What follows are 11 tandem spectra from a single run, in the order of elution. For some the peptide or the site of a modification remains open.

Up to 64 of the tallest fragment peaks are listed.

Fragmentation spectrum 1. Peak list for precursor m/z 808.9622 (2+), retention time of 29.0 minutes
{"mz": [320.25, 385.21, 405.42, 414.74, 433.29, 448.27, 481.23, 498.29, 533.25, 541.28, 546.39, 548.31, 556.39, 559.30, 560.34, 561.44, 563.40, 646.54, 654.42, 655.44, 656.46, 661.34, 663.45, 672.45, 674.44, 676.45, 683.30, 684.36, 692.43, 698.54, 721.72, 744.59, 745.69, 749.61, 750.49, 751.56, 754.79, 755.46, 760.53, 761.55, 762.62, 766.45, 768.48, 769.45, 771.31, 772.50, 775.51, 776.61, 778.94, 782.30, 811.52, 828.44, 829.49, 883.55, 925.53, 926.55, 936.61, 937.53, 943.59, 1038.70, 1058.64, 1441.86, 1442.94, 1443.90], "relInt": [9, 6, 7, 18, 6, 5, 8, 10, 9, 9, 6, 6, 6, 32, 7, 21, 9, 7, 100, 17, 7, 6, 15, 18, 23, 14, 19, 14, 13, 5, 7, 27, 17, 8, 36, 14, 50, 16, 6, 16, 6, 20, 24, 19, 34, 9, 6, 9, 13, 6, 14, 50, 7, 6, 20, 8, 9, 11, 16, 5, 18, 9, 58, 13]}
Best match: KYGVILN[Deamidated]LRPTADR 0.99
Modified residues: deamidation on N7; Calculated mass: 1615.9046 Da
Matched peaks:
559.30 y5
828.44 y7
414.74 y7(2+)
943.59 y8
663.45 y12(2+)
448.27 b4
561.44 b5
674.44 b6
1058.64 b9
1442.94 b13
541.28 y5-H2O
811.52 y7-NH3
925.53 y8-H2O
1038.70 y9-H2O
654.42 y12-H2O(2+)
646.54 a6
560.34 y5 13C
829.49 y7 13C
1443.90 b13 13C

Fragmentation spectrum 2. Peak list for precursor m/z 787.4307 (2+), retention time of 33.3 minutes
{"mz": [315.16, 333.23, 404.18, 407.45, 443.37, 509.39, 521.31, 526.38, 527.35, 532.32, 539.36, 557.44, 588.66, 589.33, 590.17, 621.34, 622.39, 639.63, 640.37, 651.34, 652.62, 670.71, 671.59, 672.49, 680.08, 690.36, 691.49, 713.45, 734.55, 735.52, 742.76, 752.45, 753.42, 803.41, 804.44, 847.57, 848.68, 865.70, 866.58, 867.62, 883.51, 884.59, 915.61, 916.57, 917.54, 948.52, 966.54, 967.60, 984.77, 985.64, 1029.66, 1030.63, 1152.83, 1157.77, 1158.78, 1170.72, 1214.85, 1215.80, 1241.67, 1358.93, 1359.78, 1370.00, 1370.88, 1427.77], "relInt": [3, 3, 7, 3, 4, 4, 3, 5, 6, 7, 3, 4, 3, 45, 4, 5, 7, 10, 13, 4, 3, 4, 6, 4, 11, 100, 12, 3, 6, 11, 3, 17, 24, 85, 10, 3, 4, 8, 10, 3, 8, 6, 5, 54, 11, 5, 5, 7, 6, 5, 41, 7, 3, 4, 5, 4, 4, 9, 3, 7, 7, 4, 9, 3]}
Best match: TLGSGQLLITGQAEGK picked at isotope +1 0.75; else TLGSGQ[Deamidated]LLITGQAEGK 0.10
Matched peaks for the leading candidate:
333.23 y3
404.18 y4
532.32 y5
589.33 y6
690.36 y7
803.41 y8
916.57 y9
1029.66 y10
1157.77 y11
1214.85 y12
651.34 y13(2+)
680.08 y14(2+)
883.51 b9
315.16 y3-H2O
526.38 b6-H2O
527.35 b6-NH3
640.37 b7-NH3
752.45 b8-H2O
753.42 b8-NH3
866.58 b9-NH3
966.54 b10-H2O
967.60 b10-NH3
590.17 y6 13C
691.49 y7 13C
804.44 y8 13C
867.62 b9-NH3 13C
917.54 y9 13C
1030.63 y10 13C

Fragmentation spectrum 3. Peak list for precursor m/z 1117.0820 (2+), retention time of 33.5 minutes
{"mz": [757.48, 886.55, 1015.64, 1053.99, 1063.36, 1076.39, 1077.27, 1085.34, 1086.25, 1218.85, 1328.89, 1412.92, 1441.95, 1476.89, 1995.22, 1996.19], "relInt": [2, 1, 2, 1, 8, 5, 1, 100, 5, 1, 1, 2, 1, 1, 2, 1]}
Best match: TTVIARDQ[Deamidated]ETLVIGGIM[Oxidation]QDR 0.90
Modified residues: deamidation on Q8 and oxidation on M17; Calculated mass: 2232.1420 Da
Matched peaks:
1476.89 y13
757.48 b7
886.55 b8
1015.64 b9
1328.89 b12
1441.95 b13

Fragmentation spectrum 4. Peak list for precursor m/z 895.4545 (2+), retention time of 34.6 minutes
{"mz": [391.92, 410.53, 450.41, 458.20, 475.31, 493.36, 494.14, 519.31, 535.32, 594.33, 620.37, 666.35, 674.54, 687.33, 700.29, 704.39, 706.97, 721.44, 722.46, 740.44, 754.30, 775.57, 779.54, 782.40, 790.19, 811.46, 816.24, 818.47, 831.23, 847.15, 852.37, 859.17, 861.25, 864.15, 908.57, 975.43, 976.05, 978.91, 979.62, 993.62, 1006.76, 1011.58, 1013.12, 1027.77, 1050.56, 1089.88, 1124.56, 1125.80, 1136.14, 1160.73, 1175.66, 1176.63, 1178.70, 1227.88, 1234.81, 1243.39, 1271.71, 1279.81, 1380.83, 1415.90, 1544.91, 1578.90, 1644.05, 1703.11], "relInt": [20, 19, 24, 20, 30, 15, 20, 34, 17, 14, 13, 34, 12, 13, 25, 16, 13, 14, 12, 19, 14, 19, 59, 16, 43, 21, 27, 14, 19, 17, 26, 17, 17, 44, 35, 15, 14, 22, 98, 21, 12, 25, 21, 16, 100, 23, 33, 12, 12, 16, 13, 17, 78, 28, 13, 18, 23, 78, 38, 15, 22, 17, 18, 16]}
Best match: PGGPTTTQAAELFSGEVK 0.99
Modified residues: none; Calculated mass: 1788.8894 Da
Matched peaks:
519.31 y5
666.35 y6
779.54 y7
908.57 y8
979.62 y9
1050.56 y10
1178.70 y11
1279.81 y12
1380.83 y13
1578.90 y15
790.19 y15(2+)
818.47 y16(2+)
847.15 y17(2+)
740.44 b8
811.46 b9
1011.58 b11
1124.56 b12
1271.71 b13
1415.90 b15
1544.91 b16
1160.73 y11-H2O
493.36 b6-H2O
594.33 b7-H2O
993.62 b11-H2O

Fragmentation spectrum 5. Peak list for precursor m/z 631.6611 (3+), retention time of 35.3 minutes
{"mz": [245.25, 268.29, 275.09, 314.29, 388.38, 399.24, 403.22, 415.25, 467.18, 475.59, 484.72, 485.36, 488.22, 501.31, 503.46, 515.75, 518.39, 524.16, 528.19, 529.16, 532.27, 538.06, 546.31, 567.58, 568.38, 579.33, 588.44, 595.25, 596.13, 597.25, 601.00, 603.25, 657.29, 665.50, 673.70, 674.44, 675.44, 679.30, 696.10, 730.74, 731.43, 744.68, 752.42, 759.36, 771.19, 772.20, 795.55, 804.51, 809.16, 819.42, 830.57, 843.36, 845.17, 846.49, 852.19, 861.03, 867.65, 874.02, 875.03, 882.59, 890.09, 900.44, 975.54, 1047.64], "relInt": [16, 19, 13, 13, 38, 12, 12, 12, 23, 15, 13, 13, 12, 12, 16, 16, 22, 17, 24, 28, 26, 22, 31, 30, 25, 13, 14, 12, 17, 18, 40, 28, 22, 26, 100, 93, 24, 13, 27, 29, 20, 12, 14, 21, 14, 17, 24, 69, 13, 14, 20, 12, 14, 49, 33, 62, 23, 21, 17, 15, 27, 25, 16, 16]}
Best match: ATIFLEGSVESQQDLQK 0.99
Modified residues: none; Calculated mass: 1891.9527 Da
Matched peaks:
275.09 y2
388.38 y3
503.46 y4
759.36 y6
846.49 y7
975.54 y8
488.22 y8(2+)
538.06 y9(2+)
674.44 y12(2+)
804.51 y14(2+)
861.03 y15(2+)
546.31 b5
819.42 b8
1047.64 b10
696.10 b13(2+)
874.02 b16(2+)
485.36 y4-H2O
601.00 y11-H2O(2+)
852.19 y15-H2O(2+)
268.29 b3-H2O
415.25 b4-H2O

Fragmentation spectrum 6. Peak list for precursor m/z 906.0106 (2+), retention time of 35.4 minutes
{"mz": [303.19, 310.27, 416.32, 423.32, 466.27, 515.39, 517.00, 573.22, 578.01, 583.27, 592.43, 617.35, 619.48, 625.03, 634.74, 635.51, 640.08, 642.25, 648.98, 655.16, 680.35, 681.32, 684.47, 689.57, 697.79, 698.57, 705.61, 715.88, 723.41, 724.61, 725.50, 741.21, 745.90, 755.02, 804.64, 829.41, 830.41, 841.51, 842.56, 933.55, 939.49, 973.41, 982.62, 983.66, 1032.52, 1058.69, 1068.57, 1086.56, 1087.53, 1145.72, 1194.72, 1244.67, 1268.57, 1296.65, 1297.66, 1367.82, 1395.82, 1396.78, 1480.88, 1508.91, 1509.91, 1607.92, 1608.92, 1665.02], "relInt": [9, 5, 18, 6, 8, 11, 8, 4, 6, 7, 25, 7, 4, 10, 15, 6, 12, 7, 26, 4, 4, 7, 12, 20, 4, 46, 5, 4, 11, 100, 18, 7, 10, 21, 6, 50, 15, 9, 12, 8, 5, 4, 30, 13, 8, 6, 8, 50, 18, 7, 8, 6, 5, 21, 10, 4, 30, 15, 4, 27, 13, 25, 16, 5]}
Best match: FSQ[Deamidated]PRPDGSLPIVLVGK 0.95
Modified residues: deamidation on Q3; Calculated mass: 1809.9989 Da
Matched peaks:
303.19 y3
416.32 y4
515.39 y5
725.50 y7
982.62 y10
1194.72 y12
724.61 y14(2+)
617.35 b5
829.41 b7
973.41 b9
1086.56 b10
592.43 b11(2+)
1296.65 b12
648.98 b12(2+)
1395.82 b13
698.57 b13(2+)
1508.91 b14
755.02 b14(2+)
1607.92 b15
804.64 b15(2+)
1665.02 b16
1068.57 b10-H2O
1367.82 a13
1480.88 a14
830.41 b7 13C
983.66 y10 13C
1087.53 b10 13C
1297.66 b12 13C
1396.78 b13 13C
1509.91 b14 13C
1608.92 b15 13C

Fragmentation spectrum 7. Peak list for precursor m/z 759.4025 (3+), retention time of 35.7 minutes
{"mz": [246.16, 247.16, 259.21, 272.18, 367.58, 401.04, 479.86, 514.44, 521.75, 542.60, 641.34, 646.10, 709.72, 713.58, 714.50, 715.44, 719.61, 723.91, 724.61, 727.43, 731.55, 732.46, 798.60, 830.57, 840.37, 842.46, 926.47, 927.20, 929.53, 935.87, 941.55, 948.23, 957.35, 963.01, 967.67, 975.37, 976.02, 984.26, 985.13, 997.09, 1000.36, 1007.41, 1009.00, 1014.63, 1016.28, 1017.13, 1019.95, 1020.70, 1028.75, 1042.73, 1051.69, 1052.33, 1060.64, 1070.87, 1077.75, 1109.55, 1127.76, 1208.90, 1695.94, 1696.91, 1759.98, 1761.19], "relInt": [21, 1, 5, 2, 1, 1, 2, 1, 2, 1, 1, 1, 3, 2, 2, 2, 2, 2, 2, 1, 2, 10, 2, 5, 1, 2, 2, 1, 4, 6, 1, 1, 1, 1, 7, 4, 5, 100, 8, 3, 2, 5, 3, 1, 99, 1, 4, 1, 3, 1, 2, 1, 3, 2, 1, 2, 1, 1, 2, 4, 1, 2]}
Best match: RQVFVEAVIM[Oxidation]EVNLDRN[Deamidated]AR 0.98
Modified residues: oxidation on M10 and deamidation on N17; Calculated mass: 2275.1743 Da
Matched peaks:
246.16 y2
259.21 y4(2+)
479.86 y8(2+)
723.91 y12(2+)
1060.64 y18(2+)
830.57 b7
929.53 b8
709.72 b12(2+)
1016.28 b17(2+)

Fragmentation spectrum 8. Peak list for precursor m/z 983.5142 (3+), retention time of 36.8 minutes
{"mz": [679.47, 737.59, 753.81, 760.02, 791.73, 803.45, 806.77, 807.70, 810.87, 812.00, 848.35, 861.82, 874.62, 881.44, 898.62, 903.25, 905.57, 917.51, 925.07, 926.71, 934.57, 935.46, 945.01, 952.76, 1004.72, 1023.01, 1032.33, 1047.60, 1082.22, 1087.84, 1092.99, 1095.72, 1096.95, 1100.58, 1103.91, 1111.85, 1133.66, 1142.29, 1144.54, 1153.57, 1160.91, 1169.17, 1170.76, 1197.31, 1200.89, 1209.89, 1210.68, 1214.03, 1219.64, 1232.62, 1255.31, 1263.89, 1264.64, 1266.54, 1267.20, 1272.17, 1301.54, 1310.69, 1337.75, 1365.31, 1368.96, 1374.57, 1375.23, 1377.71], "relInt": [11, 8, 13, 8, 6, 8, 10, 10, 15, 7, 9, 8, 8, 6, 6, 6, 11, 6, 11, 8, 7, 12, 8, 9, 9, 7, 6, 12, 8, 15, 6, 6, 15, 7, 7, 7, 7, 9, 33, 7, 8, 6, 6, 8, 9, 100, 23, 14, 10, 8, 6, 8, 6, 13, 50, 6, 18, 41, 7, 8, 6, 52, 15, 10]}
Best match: no reliable match

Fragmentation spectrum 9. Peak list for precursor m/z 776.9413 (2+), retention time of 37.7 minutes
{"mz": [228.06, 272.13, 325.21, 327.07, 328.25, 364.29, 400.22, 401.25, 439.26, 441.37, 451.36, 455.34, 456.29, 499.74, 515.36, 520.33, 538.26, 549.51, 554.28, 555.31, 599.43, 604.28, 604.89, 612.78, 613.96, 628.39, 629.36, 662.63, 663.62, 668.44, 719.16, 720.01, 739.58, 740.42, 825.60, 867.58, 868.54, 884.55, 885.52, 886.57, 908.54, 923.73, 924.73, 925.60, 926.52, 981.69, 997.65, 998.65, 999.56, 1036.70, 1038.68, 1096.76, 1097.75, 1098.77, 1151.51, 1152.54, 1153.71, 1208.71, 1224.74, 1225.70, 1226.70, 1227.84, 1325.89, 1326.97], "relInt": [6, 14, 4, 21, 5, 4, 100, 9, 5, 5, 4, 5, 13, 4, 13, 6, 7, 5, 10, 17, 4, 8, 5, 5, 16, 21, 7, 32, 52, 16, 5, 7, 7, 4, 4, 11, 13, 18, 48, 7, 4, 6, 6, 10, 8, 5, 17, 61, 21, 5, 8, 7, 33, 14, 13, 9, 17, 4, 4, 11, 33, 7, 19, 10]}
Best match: NIVQ[Deamidated]VIQQ[Deamidated]LDKPR 0.85; else NIVQ[Deamidated]VIQ[Deamidated]QLDKPR 0.15
Modified residues: deamidation on Q4 and deamidation on Q8; Calculated mass: 1551.8621 Da
Matched peaks for the leading candidate:
272.13 y2
400.22 y3
515.36 y4
628.39 y5
885.52 y7
998.65 y8
499.74 y8(2+)
1097.75 y9
549.51 y9(2+)
1226.70 y10
613.96 y10(2+)
1325.89 y11
663.62 y11(2+)
720.01 y12(2+)
228.06 b2
456.29 b4
555.31 b5
668.44 b6
925.60 b8
1038.68 b9
1153.71 b10
739.58 y6-H2O
867.58 y7-H2O
868.54 y7-NH3
1208.71 y10-H2O
604.89 y10-H2O(2+)
439.26 b4-NH3
538.26 b5-NH3
908.54 b8-NH3
401.25 y3 13C
629.36 y5 13C
886.57 y7 13C
999.56 y8 13C
1098.77 y9 13C
1227.84 y10 13C
1326.97 y11 13C

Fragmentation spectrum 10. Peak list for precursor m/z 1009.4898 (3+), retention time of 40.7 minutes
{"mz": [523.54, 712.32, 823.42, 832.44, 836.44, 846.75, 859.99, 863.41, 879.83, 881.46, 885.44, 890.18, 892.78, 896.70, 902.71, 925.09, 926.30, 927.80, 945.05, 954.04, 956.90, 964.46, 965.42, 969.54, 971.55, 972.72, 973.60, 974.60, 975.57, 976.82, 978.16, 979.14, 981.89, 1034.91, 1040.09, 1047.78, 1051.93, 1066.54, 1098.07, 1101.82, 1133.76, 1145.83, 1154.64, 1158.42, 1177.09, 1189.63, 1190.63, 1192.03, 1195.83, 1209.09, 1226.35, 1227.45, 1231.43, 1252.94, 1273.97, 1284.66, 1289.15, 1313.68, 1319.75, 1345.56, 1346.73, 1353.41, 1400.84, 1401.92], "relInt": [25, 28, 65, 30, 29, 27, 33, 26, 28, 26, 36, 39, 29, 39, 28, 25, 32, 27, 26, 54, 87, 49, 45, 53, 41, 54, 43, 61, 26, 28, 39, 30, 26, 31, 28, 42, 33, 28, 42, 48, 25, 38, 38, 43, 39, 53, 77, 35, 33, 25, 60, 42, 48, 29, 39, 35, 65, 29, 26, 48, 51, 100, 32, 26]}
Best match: unknown

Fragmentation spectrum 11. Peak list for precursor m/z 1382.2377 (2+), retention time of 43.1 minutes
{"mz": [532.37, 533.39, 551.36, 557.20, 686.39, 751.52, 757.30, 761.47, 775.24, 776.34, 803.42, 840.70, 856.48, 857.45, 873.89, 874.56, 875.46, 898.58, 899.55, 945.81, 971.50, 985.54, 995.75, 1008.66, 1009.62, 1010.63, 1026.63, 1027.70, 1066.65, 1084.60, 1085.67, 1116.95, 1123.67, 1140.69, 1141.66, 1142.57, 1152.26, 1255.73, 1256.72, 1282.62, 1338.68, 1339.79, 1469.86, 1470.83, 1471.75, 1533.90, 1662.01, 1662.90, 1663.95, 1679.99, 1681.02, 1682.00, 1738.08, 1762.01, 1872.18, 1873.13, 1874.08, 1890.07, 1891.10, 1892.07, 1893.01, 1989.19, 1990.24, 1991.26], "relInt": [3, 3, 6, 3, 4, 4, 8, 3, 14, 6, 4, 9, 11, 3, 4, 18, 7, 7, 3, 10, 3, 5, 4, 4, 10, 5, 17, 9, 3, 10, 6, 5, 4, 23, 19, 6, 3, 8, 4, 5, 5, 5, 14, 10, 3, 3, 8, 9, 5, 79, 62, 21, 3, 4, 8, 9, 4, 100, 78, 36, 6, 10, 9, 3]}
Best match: AEFLAGGEVPIPLITNN[Deamidated]QFTVEFKK 0.75; else AEFLAGGEVPIPLITN[Deamidated]NQFTVEFKK 0.15
Matched peaks for the leading candidate:
551.36 y4
751.52 y6
898.58 y7
1026.63 y8
1141.66 y9
1255.73 y10
1469.86 y12
1679.99 y14
840.70 y14(2+)
1890.07 y16
945.81 y16(2+)
1989.19 y17
1152.26 y21(2+)
532.37 b5
775.24 b8
874.56 b9
971.50 b10
1084.60 b11
1738.08 b17
1008.66 y8-H2O
1009.62 y8-NH3
1123.67 y9-H2O
1338.68 y11-H2O
1662.01 y14-H2O
1662.90 y14-NH3
1872.18 y16-H2O
757.30 b8-H2O
856.48 b9-H2O
1066.65 b11-H2O
776.34 b8 13C
875.46 b9 13C
899.55 y7 13C
1010.63 y8-NH3 13C
1027.70 y8 13C
1085.67 b11 13C
1142.57 y9 13C
1256.72 y10 13C
1470.83 y12 13C
1663.95 y14-NH3 13C
1681.02 y14 13C
1891.10 y16 13C
1990.24 y17 13C

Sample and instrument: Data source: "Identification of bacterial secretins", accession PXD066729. Cell envelopes isolated by mechanical breakage and differential centrifugation, Triton X-100 autolysis, ultracentrifugation, CsCl and sucrose gradients; nozzle-enriched fractions or SDS-PAGE bands trypsin-digested; label-free LC-MS/MS on Orbitrap Elite. Experimental condition: organism: Myxococcus xanthus; strain: DK1622; material: cell envelope. Protein cleavage by trypsin. Which instrument and fragmentation? LTQ Orbitrap Elite and CID. Expect fragment mass errors of up to 0.5 m/z.